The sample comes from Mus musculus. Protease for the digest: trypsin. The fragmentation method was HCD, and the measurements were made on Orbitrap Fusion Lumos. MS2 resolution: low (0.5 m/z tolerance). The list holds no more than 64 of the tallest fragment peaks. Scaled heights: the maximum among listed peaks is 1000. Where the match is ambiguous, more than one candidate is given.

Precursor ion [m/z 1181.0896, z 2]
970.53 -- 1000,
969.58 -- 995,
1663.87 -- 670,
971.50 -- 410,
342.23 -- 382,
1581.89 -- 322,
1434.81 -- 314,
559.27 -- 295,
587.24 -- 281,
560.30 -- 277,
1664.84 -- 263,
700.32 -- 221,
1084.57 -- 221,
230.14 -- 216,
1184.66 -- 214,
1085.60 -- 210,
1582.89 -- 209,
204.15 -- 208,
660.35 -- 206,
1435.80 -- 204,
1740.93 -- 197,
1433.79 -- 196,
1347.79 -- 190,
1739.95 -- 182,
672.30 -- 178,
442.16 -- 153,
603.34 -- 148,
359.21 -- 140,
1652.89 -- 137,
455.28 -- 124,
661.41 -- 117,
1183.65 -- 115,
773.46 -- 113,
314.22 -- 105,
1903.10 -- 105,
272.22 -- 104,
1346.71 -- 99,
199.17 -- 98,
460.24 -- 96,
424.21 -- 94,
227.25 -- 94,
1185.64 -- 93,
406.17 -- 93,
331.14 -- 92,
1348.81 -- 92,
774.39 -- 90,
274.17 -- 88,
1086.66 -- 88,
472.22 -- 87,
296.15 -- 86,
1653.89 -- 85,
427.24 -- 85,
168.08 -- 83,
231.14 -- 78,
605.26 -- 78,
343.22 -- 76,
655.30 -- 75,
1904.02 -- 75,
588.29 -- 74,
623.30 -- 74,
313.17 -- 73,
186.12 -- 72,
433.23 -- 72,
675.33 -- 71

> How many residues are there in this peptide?
The peptide has 21 residues.

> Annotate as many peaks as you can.
y2 at 272.22, y3 at 359.21, y4 at 472.22, y5 at 559.27, y6 at 660.35, y7 at 773.46, y9 at 969.58, y10 at 1084.57, y11 at 1183.65, y12 at 1346.71, y13 at 1433.79, b4 at 460.24, b5 at 623.30, y3-NH3 at 342.23, y4-NH3 at 455.28, b3-H2O at 314.22, b4-H2O at 442.16, b5-H2O at 605.26, y6 M+1 at 661.41

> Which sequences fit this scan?
ETTQYSAFSYVDPVITSISPR 99%

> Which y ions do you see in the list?
y2, y3, y4, y5, y6, y7, y9, y10, y11, y12 and y13.